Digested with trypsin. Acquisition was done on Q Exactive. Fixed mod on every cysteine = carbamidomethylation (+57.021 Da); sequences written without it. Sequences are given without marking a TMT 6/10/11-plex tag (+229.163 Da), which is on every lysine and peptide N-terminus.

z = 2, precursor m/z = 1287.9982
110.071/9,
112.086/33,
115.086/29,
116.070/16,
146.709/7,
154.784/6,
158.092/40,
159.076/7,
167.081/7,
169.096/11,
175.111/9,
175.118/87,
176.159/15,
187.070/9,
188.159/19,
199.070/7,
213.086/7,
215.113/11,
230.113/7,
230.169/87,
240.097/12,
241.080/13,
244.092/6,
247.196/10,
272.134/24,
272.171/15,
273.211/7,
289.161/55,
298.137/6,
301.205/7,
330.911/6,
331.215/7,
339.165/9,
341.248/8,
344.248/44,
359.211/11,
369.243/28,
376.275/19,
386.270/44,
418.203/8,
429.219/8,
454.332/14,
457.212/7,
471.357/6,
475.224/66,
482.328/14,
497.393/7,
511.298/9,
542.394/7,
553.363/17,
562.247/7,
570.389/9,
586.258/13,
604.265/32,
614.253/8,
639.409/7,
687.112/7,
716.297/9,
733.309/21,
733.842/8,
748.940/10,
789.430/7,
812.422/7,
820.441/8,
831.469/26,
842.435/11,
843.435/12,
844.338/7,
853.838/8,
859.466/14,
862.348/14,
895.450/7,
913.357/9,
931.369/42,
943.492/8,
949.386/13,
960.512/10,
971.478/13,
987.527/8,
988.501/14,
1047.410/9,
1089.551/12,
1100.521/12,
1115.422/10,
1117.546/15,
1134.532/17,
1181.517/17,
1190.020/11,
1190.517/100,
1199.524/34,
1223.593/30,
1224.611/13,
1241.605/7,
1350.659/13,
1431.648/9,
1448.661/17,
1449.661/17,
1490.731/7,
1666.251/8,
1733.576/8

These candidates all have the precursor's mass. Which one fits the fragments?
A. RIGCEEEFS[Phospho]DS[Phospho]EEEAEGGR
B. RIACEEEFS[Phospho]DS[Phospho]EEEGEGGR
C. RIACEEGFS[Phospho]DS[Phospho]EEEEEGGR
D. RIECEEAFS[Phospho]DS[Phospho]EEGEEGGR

The answer is B. Matched ions (b and y): 4 for A, 12 for B, 7 for C and 8 for D.

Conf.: confident, 99%
Peak labels:
  175.118 y1
  289.161 y3
  418.203 y4
  475.224 y5
  604.265 y6
  733.309 y7
  862.348 y8
  386.270 b1
  570.389 b3
  859.466 b5
  988.501 b6
  1117.546 b7
  158.092 y1-NH3
  215.113 y2-NH3
  272.134 y3-NH3
  457.212 y5-H2O
  586.258 y6-H2O
  844.338 y8-H2O
  931.369 y9-H3PO4
  482.328 b2-NH3
  553.363 b3-NH3
  842.435 b5-NH3
  971.478 b6-NH3
  1100.521 b7-NH3
  1448.661 b10-H3PO4
  471.357 a2
  542.394 a3
  831.469 a5
  960.512 a6
  1089.551 a7
  244.092 internal GEG
  112.086 imm. R-NH3
  230.169 whole tag
  843.435 b5-NH3 13C
  1449.661 b10-H3PO4 13C